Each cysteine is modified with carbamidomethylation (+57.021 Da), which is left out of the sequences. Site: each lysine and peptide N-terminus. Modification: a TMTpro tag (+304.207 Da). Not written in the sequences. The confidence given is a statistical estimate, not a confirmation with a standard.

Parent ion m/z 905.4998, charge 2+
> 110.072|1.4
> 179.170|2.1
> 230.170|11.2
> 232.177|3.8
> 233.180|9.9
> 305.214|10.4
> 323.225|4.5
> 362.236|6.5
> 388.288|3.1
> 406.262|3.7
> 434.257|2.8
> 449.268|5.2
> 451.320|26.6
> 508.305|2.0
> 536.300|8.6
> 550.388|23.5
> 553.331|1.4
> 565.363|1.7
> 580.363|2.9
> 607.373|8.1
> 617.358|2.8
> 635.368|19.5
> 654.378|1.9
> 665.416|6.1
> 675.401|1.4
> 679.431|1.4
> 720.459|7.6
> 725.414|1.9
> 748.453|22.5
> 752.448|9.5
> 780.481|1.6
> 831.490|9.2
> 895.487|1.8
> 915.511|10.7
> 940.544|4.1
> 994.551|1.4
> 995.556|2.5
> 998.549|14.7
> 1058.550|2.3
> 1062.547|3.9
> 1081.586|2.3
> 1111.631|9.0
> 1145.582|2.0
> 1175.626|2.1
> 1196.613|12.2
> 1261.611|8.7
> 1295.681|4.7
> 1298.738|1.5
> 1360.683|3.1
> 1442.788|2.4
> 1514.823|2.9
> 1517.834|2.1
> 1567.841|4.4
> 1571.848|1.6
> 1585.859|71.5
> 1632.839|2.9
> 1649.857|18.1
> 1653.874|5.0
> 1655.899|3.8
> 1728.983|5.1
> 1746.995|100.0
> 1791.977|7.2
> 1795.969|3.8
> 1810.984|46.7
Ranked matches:
- GSSVIM[+15.9949]YSDVK, firm
Mods: oxidation on M6
Elemental formula: C67[13C]14H134N14[15N]4O25S
Calculated monoisotopic mass: 1808.9839 Da
Error: +0.6 ppm
Share of listed intensity explained: 40%
Taxon: Python bivittatus
Order taken from the database: none
Assignments:
m/z 451.320: y1
m/z 550.388: y2
m/z 748.453: b5
m/z 635.368: b4
m/z 998.549: y6-CH4SO
m/z 1196.613: b9-CH4SO
m/z 915.511: y5
m/z 305.214: whole tag
m/z 752.448: y4
m/z 831.490: b6-CH4SO
m/z 1111.631: y7-CH4SO
m/z 536.300: b3
m/z 607.373: a4
m/z 720.459: a5
m/z 362.236: b1
m/z 665.416: y3
m/z 449.268: b2
m/z 1295.681: b10-CH4SO
m/z 1062.547: y6
m/z 617.358: b4-H2O
m/z 1058.550: b7
m/z 1081.586: b8-CH4SO
m/z 1175.626: y7
m/z 508.305: a3
m/z 1145.582: b8
m/z 895.487: b6
m/z 994.551: b7-CH4SO

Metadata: Origin (species): Python bivittatus. Conditions of this sample: material: heart ventricle tissue; mixed: pooled feeding timepoints (TMT multiplex). Digest: trypsin. The mass spectrometer used for acquisition was Q Exactive HF-X. Fragment peaks have been charge-reduced to 1+ wherever their charge could be determined.